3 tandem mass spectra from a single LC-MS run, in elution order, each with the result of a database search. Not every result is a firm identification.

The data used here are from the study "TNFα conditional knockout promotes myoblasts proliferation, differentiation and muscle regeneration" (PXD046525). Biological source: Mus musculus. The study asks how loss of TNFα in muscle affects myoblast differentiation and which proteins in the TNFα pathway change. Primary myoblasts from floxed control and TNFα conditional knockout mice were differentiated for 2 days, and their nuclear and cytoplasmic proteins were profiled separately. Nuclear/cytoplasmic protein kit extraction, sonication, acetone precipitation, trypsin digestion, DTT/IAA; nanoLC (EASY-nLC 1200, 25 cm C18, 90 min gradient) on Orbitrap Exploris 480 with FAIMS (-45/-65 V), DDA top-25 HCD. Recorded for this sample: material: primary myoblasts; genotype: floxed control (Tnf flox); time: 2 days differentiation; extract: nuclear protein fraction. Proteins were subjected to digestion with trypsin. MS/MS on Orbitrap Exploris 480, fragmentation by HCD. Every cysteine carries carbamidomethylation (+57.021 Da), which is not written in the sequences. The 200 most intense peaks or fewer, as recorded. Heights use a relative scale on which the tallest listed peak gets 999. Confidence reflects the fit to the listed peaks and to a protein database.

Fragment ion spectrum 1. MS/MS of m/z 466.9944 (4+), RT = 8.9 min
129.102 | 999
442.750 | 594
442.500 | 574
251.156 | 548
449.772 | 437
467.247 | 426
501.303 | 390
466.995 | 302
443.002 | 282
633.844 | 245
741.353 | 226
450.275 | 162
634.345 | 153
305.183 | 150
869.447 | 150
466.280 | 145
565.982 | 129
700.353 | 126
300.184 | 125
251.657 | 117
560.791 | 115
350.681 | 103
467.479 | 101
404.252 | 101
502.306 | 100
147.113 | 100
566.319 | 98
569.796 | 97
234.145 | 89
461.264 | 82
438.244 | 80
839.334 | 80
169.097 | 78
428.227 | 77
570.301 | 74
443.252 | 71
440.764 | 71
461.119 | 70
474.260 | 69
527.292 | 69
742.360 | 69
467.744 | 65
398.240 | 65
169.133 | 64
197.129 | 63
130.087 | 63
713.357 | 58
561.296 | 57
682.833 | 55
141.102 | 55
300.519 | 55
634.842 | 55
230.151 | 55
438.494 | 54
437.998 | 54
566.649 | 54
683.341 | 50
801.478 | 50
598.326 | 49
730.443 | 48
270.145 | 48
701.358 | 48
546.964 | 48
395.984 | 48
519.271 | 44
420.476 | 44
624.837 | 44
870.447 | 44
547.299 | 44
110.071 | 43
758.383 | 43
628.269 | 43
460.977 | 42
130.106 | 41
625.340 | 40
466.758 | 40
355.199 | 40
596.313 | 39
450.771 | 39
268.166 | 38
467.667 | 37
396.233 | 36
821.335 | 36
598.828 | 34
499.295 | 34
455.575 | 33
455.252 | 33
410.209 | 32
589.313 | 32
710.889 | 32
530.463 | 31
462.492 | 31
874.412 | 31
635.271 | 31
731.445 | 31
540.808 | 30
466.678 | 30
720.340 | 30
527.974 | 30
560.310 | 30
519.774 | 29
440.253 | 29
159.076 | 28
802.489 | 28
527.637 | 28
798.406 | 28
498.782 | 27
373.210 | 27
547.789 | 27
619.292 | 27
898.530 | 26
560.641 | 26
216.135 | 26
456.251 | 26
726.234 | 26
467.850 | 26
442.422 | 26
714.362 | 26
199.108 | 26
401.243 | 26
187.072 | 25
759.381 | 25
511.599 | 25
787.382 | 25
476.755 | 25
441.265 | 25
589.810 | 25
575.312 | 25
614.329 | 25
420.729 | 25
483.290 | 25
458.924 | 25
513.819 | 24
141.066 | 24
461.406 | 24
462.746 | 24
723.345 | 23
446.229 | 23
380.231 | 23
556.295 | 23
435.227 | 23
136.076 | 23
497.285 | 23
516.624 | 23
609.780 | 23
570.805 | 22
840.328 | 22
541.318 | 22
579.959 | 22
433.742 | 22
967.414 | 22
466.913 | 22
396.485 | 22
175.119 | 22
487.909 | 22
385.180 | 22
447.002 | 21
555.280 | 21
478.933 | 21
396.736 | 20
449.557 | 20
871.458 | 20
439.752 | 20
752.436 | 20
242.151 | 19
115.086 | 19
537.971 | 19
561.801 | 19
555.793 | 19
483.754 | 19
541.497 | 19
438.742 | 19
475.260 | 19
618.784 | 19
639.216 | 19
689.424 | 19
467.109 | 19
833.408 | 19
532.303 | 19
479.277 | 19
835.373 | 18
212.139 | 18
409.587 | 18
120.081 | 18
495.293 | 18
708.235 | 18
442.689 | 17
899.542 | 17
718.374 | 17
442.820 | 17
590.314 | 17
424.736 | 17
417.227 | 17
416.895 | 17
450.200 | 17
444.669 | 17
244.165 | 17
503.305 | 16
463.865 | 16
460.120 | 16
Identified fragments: y1-H2O+ (129.102), precursor-H3PO4++++ M+1 (442.750), precursor-H3PO4++++ (442.500), y5++ (251.156), y9++ (449.772), precursor++++ M+1 (467.247), y5+ (501.303), precursor++++ (466.995), precursor-H3PO4++++ M+2 (443.002), b12-H3PO4++ (633.844), b7-H3PO4+ (741.353), y9++ M+1 (450.275), b12-H3PO4++ M+1 (634.345), y3+ (305.183), b8-H3PO4+ (869.447), y9+++ (300.184), y5++ M+1 (251.657), y4+ (404.252), y5+ M+1 (502.306), y1+ (147.113), b11-H3PO4++ (569.796), y2+ (234.145), b7+ (839.334), PA internal (169.097), b11-H3PO4++ M+1 (570.301), precursor-H3PO4++++ M+3 (443.252), y9-H2O++ (440.764), b7-H3PO4+ M+1 (742.360), KPAT internal (398.240), PV-CO internal (169.133), PV internal (197.129), y1-NH3+ (130.087), b12++ (682.833), PA-CO internal (141.102), y9+++ M+1 (300.519), b12-H3PO4++ M+2 (634.842), TK internal (230.151), y8+ (801.478), y7+ (730.443), PAT internal (270.145), b10-H3PO4++ (519.271), y15++++ (420.476), b8-H3PO4+ M+1 (870.447), b6-H3PO4+ (628.269), y1-H2O+ M+1 (130.106), PVAS internal (355.199), PVA internal (268.166), precursor-H2O++++ (462.492), y7+ M+1 (731.445), y15+++ (560.310), b10-H3PO4++ M+1 (519.774), a2+ (159.076), y9+ (898.530), y15+++ M+1 (560.641), y2-H2O+ (216.135), b6+ (726.234), y8++ (401.243), b2+ (187.072), y9-H2O++ M+1 (441.265), y15++++ M+1 (420.729), y5-H2O+ (483.290), y10++ (513.819), precursor-H2O++++ M+1 (462.746), b8-H3PO4++ (435.227), b11-H2O++ (609.780), b11-H3PO4++ M+2 (570.805), b8+ (967.414), b13+++ (487.909), b8-H3PO4+ M+2 (871.458), y5-H2O++ (242.151), b9-H3PO4++ (483.754), b11++ (618.784), b5+ (639.216), TK-H2O internal (212.139), y12+++ (409.587), PATKP internal (495.293), b6-H2O+ (708.235), y5+ M+2 (503.305)
Best match: ADS(ph)RESLKPATKPVASK 50%; ADSRES(ph)LKPATKPVASK 45%

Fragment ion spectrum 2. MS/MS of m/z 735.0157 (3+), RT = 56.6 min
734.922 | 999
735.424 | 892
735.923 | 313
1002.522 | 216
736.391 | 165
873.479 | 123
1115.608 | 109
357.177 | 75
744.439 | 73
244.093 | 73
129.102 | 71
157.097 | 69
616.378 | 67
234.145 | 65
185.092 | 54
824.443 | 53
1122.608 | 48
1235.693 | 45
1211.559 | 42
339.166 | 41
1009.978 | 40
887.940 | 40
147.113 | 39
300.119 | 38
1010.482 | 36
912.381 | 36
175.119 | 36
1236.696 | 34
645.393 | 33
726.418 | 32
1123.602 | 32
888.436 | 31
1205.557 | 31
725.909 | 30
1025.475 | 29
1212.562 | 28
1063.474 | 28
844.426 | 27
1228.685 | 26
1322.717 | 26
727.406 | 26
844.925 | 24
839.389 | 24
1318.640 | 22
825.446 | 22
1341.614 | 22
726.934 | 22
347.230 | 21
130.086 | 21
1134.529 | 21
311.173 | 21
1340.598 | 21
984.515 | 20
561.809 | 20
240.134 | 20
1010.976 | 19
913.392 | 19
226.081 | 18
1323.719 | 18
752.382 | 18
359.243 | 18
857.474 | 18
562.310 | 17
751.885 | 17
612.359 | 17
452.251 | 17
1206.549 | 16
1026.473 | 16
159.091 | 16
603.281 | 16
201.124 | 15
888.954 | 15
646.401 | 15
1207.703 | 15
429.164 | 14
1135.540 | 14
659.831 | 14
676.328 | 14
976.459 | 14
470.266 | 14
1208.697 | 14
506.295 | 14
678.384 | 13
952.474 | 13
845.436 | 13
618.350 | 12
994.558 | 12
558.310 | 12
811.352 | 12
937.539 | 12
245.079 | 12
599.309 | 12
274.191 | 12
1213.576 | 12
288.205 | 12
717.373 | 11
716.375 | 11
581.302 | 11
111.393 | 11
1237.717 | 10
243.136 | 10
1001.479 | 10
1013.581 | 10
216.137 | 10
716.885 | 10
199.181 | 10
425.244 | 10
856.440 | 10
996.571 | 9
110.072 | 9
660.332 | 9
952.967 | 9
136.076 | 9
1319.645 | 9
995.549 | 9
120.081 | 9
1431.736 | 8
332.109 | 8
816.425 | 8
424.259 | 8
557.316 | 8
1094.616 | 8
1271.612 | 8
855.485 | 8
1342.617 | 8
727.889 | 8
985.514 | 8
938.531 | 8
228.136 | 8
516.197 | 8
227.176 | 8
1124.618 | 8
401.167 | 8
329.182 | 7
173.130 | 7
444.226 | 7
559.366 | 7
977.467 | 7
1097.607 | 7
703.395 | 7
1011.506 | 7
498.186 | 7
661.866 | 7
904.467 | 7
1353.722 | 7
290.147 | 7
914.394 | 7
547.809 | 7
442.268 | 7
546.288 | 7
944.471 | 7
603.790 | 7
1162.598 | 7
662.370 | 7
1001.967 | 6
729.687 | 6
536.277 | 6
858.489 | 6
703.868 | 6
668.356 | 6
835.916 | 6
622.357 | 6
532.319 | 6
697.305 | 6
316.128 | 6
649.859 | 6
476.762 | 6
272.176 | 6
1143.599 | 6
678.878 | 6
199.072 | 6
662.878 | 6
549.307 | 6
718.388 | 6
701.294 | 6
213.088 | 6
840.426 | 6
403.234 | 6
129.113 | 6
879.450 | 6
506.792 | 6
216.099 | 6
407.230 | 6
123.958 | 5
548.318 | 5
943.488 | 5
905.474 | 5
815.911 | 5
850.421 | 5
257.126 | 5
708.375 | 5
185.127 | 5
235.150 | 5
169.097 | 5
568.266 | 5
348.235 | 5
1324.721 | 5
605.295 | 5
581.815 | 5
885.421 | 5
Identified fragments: a2+ (157.097), b2+ (185.092), y19++ (1009.978), y17++ (887.940), b3+ (300.119), y19++ M+1 (1010.482), y1+ (175.119), y17++ M+1 (888.436), y11+ (1205.557), y9+ (1063.474), y16++ (844.426), y16++ M+1 (844.925), y7+ (839.389), y12+ (1318.640), y10+ (1134.529), y19++ M+2 (1010.976), y14++ M+1 (752.382), y14++ (751.885), y11++ (603.281), b4+ (429.164), y10+ M+1 (1135.540), y12++ (659.831), y6+ (676.328), y8+ (976.459), y18++ (952.474), y2+ (274.191), y13++ (716.375), y19-NH3++ (1001.479), imm(H) (110.072), y12++ M+1 (660.332), imm(Y) (136.076), y12+ M+1 (1319.645), y13+ (1431.736), DES internal (332.109), b5+ (516.197), a4+ (401.167), y8+ M+1 (977.467), b5-H2O+ (498.186), y16-NH3++ (835.916), y3+ (403.234), imm(R) (129.113), y15++ (815.911), GQA internal (257.126), y5+ (605.295)
Best match: (+26)-SADESGQALLAASHYASDEVR 75%; something else 25%

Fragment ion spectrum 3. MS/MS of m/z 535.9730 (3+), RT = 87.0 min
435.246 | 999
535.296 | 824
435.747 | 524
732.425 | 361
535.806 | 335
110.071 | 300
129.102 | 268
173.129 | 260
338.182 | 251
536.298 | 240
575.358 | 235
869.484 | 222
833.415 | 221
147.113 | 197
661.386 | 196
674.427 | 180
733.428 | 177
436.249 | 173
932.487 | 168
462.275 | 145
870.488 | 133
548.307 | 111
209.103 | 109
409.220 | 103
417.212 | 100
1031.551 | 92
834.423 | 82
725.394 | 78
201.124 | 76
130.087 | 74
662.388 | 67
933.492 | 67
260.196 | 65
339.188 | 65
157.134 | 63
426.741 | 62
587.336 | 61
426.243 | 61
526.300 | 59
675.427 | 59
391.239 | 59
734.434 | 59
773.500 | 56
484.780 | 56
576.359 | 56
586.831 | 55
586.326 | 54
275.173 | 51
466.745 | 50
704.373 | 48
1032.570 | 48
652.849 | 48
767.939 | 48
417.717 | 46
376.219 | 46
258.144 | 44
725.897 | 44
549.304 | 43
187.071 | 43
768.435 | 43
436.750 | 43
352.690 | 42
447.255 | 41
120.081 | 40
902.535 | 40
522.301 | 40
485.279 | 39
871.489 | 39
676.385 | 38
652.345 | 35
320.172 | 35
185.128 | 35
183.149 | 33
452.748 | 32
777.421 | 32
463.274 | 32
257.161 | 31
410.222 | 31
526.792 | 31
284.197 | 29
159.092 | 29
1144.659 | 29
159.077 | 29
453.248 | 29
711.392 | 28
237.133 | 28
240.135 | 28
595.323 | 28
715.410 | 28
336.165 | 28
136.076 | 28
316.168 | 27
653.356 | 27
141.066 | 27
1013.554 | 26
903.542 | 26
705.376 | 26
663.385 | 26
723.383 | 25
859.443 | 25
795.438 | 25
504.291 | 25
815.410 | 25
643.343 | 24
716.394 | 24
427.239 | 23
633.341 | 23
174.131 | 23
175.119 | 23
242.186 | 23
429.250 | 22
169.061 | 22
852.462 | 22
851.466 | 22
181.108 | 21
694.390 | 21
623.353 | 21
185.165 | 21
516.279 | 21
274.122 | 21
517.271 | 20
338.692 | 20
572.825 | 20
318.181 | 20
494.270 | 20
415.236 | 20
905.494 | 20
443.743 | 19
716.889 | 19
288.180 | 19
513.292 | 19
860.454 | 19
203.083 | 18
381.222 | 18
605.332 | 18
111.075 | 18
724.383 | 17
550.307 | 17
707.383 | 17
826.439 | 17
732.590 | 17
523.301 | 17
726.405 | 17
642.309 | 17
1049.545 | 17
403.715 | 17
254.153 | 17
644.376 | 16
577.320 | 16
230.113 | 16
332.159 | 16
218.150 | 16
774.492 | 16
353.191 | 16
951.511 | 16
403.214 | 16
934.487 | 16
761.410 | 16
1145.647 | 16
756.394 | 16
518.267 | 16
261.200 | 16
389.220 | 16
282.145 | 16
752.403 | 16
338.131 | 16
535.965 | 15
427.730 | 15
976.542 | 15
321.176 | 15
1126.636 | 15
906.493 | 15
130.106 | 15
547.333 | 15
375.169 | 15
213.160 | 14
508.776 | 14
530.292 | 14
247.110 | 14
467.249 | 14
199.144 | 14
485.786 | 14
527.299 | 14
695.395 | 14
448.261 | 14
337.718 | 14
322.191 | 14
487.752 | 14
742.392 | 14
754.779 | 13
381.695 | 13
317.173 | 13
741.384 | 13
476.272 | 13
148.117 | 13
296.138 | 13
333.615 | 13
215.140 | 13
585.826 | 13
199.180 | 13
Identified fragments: imm(H) (110.071), y1-H2O+ (129.102), y5+ (575.358), b8+ (833.415), y1+ (147.113), y6+ (674.427), b9+ (932.487), y4+ (462.275), b8++ (417.212), b10+ (1031.551), b8+ M+1 (834.423), y1-NH3+ (130.087), b9+ M+1 (933.492), y2+ (260.196), a2+ (157.134), y6+ M+1 (675.427), y3+ (391.239), y7+ (773.500), y5+ M+1 (576.359), b9++ (466.745), b7+ (704.373), y14++ (767.939), b8++ M+1 (417.717), y14++ M+1 (768.435), b7++ (352.690), y8+ (902.535), b2+ (185.128), y4+ M+1 (463.274), VLA internal (284.197), y13++ (711.392), LAM internal (316.168), y8+ M+1 (903.542), b7+ M+1 (705.376), b8-H2O+ (815.410), y2-H2O+ (242.186), LAML internal (429.250), b10++ (516.279), b11++ (572.825), VLAM internal (415.236), y5++ (288.180), imm(H) M+1 (111.075), b7++ M+1 (353.191), b9+ M+2 (934.487), y2+ M+1 (261.200), b11-H2O+ (1126.636), y1-H2O+ M+1 (130.106), precursor-NH3+++ (530.292), b9++ M+1 (467.249), y6++ (337.718), LAM internal M+1 (317.173), y1+ M+1 (148.117)
Best match: ALT(-h2o)GHLEEVVLAMLK 75%; ALTGHLE(-h2o)EVVLAMLK 10%; something else 15%